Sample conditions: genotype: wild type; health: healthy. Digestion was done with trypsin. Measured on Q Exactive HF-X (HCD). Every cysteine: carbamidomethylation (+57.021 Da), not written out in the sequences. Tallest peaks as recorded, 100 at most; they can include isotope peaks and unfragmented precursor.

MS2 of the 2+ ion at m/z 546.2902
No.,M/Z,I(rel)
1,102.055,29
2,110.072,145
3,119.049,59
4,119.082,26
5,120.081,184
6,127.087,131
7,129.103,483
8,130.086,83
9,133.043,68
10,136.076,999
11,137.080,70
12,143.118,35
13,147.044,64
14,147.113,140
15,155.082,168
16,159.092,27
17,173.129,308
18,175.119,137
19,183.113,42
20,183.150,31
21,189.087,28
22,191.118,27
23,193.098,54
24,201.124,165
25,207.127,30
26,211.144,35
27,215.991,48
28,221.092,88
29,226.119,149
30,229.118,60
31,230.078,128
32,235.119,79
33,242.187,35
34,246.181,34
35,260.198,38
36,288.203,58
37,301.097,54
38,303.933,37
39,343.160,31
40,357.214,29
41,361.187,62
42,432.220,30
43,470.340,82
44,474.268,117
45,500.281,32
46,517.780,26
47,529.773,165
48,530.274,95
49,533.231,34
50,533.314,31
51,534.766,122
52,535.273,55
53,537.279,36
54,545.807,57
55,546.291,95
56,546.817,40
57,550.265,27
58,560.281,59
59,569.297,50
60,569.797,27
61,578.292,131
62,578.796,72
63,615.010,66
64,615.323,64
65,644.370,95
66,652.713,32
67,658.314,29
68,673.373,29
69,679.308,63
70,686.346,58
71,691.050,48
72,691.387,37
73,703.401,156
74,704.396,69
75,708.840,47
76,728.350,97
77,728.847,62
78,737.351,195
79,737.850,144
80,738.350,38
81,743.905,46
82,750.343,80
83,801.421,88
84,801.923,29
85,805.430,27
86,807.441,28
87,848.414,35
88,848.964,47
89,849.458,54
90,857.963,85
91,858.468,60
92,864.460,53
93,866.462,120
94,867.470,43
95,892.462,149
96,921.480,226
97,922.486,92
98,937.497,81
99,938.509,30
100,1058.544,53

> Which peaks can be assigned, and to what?
102.06 (immonium E), 127.09 (a(2)), 129.10 (y(1)-H2O), 130.09 (y(1)-NH3), 136.08 (immonium Y), 137.08 (immonium Y M+1), 147.11 (y(1)), 155.08 (b(2)), 226.12 (b(3)), 246.18 (y(2)), 357.21 (y(3)-H2O), 517.78 (y(10)++), 546.29 (parent++), 703.40 (y(7)), 866.46 (y(8)), 867.47 (y(8) M+1), 937.50 (y(9))

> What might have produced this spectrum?
GPAYGLSAEVK - confident
Apparently also in the isolation window: DNLAEDIM(+15.99)R, charge 2, m/z 546.75; its peaks: 175.12 (y(1)), 230.08 (b(2)), 343.16 (b(3)), 550.27 (y(4)), 679.31 (y(5)), 750.34 (y(6))